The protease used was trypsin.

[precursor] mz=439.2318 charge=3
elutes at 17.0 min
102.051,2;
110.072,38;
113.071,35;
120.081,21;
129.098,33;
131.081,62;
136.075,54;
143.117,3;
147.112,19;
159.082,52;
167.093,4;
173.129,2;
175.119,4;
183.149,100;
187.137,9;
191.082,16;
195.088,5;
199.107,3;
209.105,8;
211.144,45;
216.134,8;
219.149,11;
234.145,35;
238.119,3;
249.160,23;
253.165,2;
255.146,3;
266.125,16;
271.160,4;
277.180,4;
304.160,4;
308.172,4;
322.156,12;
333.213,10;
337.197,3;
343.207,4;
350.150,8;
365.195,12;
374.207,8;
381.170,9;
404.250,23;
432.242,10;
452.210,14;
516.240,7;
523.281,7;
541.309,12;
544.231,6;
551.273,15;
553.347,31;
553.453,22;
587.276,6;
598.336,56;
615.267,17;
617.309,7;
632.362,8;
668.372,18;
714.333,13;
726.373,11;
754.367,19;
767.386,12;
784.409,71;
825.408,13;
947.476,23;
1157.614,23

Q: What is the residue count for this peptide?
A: It has 12 residues.

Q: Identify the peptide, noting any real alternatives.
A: GTPLYWGHAVSK
Reliability: 99%

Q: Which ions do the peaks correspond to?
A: 110.072 immonium H, 131.081 a2, 136.075 immonium Y, 147.112 y1, 216.134 y2-18, 234.145 y2, 238.119 b3-18, 266.125 GHA internal, 271.160 y5^2+, 308.172 HAV internal, 333.213 y3, 365.195 GHAV internal, 374.207 PLY internal, 381.170 WGH internal, 404.250 y4, 541.309 y5, 544.231 YWGH internal, 598.336 y6, 617.309 PLYWG internal, 754.367 PLYWGH internal, 767.386 y7-17, 784.409 y7, 947.476 y8, 1157.614 y10

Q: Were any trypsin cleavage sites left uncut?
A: Missed cleavages: none.